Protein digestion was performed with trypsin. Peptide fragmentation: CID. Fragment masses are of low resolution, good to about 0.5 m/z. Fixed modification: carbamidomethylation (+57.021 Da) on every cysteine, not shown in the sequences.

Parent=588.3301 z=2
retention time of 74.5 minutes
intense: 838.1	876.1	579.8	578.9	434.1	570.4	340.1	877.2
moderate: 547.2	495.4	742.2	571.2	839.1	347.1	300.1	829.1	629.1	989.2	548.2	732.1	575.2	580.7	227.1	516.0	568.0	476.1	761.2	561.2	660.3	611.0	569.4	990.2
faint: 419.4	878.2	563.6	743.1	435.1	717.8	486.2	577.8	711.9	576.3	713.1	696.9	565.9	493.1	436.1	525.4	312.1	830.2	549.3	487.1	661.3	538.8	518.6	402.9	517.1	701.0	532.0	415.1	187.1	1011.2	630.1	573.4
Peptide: DAIDTIISSIK - almost certain
Mass error: +1.0 ppm | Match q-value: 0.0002 | Observed mass: 1174.646 Da | Order not shown by the fragments: D1-A2, S9-K11
Fragment ions:
y8: 876.1
prec-18(2+): 578.9
y4: 434.1
y8 isotope: 877.2
y5: 547.2
y9(2+): 495.4
b7: 742.2
y3: 347.1
b3: 300.1
b8: 829.1
b6: 629.1
y9: 989.2
y5 isotope: 548.2
b5: 516.0
y7: 761.2
y6: 660.3
b6-18: 611.0
y9 isotope: 990.2
b7 isotope: 743.1
y4 isotope: 435.1
b8 isotope: 830.2
b4: 415.1
b2: 187.1
b10-18: 1011.2
b6 isotope: 630.1